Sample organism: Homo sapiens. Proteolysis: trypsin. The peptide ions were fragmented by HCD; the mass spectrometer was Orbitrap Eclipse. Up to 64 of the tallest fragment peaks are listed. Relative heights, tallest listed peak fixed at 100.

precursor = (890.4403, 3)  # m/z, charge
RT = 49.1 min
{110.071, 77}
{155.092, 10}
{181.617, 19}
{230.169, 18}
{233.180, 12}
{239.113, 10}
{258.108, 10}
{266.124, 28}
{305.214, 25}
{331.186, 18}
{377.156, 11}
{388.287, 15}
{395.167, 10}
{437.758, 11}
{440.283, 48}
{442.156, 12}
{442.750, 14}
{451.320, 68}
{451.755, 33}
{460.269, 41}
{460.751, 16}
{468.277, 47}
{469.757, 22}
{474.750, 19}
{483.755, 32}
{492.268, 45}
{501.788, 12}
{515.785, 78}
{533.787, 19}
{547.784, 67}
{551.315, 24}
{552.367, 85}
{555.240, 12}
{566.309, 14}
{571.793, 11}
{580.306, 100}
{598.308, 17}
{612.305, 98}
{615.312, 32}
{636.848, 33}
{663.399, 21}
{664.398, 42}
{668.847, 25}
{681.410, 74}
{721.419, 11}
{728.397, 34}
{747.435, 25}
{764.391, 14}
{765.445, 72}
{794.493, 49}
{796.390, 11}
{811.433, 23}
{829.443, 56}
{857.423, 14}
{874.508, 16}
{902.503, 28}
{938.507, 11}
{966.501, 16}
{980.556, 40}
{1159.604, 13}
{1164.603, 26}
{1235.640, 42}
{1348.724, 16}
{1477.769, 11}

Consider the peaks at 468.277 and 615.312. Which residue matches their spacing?
For a gap of 147.035, the match is methionine (M) with oxidation, with residue mass 147.035.

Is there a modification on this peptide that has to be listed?
Yes. Present: a TMTpro tag on the N-terminus, oxidation on M2, phosphorylation on S10 and a TMTpro tag on K17.

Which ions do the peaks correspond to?
451.320 -> y1 +K(+304.21); 552.367 -> y2 +T; 681.410 -> y3 +E; 794.493 -> y4 +I; 980.556 -> y6 +GE; 468.277 -> b1 +(+304.21)-Y; 615.312 -> b2 +M(+15.99); 728.397 -> b3 +L; 829.443 -> b4 +T; 966.501 -> b5 +H; 483.755 -> b5(2+); 547.784 -> b6(2+) +Q; 612.305 -> b7(2+) +E; 668.847 -> b8(2+) +L; 663.399 -> y3-H2O; 1164.603 -> y8-H3PO4; 1235.640 -> y9-H3PO4; 1348.724 -> y10-H3PO4; 1477.769 -> y11-H3PO4; 551.315 -> b2-CH4SO; 664.398 -> b3-CH4SO; 765.445 -> b4-CH4SO; 811.433 -> b4-H2O; 902.503 -> b5-CH4SO; 474.750 -> b5-H2O(2+); 1159.604 -> b7-CH4SO; 796.390 -> b11-H3PO4(2+); 440.283 -> a1; 938.507 -> a5; 239.113 -> int TH; 258.108 -> int QE; 266.124 -> int HQ; 377.156 -> int HQE-H2O; 395.167 -> int HQE; 110.071 -> immonium H; 305.214 -> whole tag

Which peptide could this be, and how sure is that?
1) (+304.21)-YM(+15.99)LTHQELAS(+79.97)DGEIETK(+304.21) | 0.99

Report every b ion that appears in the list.
b1, b2, b3, b4, b5, b6, b7 and b8.

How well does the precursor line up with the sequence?
m/z calculated: 890.4390. Resulting error: +1.4 ppm.

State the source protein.
Kinesin-like protein KIF23 (KIF23, Q02241), residues 858 to 874.

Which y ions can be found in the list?
y1, y2, y3, y4 and y6.